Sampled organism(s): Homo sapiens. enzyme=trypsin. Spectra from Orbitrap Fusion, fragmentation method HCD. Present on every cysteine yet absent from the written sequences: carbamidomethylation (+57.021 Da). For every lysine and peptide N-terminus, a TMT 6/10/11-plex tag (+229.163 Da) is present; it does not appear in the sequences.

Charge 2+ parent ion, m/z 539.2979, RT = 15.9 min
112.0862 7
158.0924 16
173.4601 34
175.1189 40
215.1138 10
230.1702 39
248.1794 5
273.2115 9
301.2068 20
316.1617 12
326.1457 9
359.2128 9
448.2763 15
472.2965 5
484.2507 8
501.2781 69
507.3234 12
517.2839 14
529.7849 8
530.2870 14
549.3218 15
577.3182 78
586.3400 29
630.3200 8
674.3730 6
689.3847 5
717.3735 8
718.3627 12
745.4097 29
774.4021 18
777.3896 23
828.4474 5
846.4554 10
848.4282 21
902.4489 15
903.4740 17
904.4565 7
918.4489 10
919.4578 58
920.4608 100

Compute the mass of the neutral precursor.
M = (m/z − 1.00728) × 2 = 1076.581 Da.

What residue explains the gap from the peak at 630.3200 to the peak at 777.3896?
Delta = 147.0696; match: phenylalanine (F) (residue mass 147.0684).

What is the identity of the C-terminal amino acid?
It is arginine (R).

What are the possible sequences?
#1 AFEPATGR | near certain, 99%

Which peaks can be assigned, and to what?
175.1189 [y1] | 501.2781 [y5] | 630.3200 [y6] | 777.3896 [y7] | 301.2068 [b1] | 448.2763 [b2] | 577.3182 [b3] | 674.3730 [b4] | 745.4097 [b5] | 846.4554 [b6] | 903.4740 [b7] | 158.0924 [y1-NH3] | 215.1138 [y2-NH3] | 316.1617 [y3-NH3] | 484.2507 [y5-NH3] | 828.4474 [b6-H2O] | 273.2115 [a1] | 549.3218 [a3] | 112.0862 [immonium R-NH3] | 230.1702 [cleaved tag]

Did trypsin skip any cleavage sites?
None.

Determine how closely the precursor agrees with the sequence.
A theoretical m/z of 539.2982 puts the error at -0.5 ppm.